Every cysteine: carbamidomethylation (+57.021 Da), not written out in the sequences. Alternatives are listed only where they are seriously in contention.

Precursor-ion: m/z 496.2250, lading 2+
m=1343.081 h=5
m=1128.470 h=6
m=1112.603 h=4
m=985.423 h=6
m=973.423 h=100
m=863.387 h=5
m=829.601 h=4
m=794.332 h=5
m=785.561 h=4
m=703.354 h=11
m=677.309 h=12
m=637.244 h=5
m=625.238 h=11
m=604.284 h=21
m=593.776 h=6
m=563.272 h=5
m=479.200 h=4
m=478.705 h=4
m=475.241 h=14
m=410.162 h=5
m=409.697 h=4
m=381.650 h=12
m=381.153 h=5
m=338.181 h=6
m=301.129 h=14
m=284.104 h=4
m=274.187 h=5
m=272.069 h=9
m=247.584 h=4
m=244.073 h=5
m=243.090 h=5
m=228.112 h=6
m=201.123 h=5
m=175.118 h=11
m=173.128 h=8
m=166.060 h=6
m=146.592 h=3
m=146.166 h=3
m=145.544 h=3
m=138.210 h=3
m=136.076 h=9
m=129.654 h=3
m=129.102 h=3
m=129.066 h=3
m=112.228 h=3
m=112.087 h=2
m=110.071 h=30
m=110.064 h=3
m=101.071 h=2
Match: QCVEHYR, 0.99
Mods: only the fixed ones; Chemical formula: C41H62N14O13S; Theoretical neutral mass: 990.4341 Da; Error: +1.3 ppm; Share of listed intensity explained: 30%
Assignments:
m=1343.081 h=5 <?>
m=1128.470 h=6 <?>
m=1112.603 h=4 <?>
m=985.423 h=6 <?>
m=973.423 h=100 <?>
m=863.387 h=5 <y6>
m=829.601 h=4 <?>
m=794.332 h=5 <?>
m=785.561 h=4 <?>
m=703.354 h=11 <y5>
m=677.309 h=12 <?>
m=637.244 h=5 <b5-NH3>
m=625.238 h=11 <?>
m=604.284 h=21 <y4>
m=593.776 h=6 <?>
m=563.272 h=5 <?>
m=479.200 h=4 <?>
m=478.705 h=4 <?>
m=475.241 h=14 <y3>
m=410.162 h=5 <?>
m=409.697 h=4 <?>
m=381.650 h=12 <?>
m=381.153 h=5 <?>
m=338.181 h=6 <y2>
m=301.129 h=14 <?>
m=284.104 h=4 <?>
m=274.187 h=5 <?>
m=272.069 h=9 <b2-NH3>
m=247.584 h=4 <?>
m=244.073 h=5 <?>
m=243.090 h=5 <?>
m=228.112 h=6 <?>
m=201.123 h=5 <?>
m=175.118 h=11 <y1>
m=173.128 h=8 <?>
m=166.060 h=6 <?>
m=146.592 h=3 <?>
m=146.166 h=3 <?>
m=145.544 h=3 <?>
m=138.210 h=3 <?>
m=136.076 h=9 <imm Y>
m=129.654 h=3 <?>
m=129.102 h=3 <?>
m=129.066 h=3 <?>
m=112.228 h=3 <?>
m=112.087 h=2 <imm R-NH3>
m=110.071 h=30 <imm H>
m=110.064 h=3 <?>
m=101.071 h=2 <a1>

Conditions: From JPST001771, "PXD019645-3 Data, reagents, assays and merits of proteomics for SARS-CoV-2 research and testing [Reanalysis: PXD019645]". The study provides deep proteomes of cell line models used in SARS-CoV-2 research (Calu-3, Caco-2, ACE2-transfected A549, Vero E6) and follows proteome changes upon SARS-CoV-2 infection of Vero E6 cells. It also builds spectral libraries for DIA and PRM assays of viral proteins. Conditions of this sample: material: cells. enzyme=trypsin. Which instrument? Orbitrap Fusion Lumos.